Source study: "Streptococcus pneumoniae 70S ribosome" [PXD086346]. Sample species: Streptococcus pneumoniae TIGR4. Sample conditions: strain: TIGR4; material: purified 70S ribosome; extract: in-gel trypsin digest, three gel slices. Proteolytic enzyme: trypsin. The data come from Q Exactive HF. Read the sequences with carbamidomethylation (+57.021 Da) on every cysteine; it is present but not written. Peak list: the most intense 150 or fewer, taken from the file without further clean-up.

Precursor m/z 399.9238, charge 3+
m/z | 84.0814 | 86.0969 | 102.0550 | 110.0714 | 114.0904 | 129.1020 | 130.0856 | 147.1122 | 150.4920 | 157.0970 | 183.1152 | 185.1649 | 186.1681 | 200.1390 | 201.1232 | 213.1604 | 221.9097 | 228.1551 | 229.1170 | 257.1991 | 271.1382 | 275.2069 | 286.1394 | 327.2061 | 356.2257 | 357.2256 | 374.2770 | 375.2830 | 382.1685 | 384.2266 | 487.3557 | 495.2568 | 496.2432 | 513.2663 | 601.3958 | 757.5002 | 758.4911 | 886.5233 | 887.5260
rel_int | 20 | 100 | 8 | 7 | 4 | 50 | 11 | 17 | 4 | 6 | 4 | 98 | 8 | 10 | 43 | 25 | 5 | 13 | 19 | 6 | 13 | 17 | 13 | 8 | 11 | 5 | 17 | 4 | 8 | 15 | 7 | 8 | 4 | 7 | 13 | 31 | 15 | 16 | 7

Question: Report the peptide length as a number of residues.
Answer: Peptide length = 11 residues.

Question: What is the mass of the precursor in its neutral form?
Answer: 1196.750 Da; that is (m/z − 1.00728) times 3.

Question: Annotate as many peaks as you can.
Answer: {"84.0814": "Imm-K-NH3", "86.0969": "Imm-L/I", "102.0550": "Imm-E", "129.1020": "y1-H2O", "130.0856": "y1-NH3", "147.1122": "y1", "157.0970": "int GV", "185.1649": "a2", "186.1681": "a2 iso1", "201.1232": "int VE-CO", "213.1604": "b2", "229.1170": "int VE", "271.1382": "int GVN", "275.2069": "y2", "286.1394": "int VEG", "374.2770": "y3", "375.2830": "y3 iso1", "487.3557": "y4", "601.3958": "y5", "757.5002": "y7", "886.5233": "y8", "887.5260": "y8 iso1"}

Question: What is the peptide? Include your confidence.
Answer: VIVEGVNIVKK [firm, 99%]

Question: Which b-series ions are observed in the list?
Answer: b2.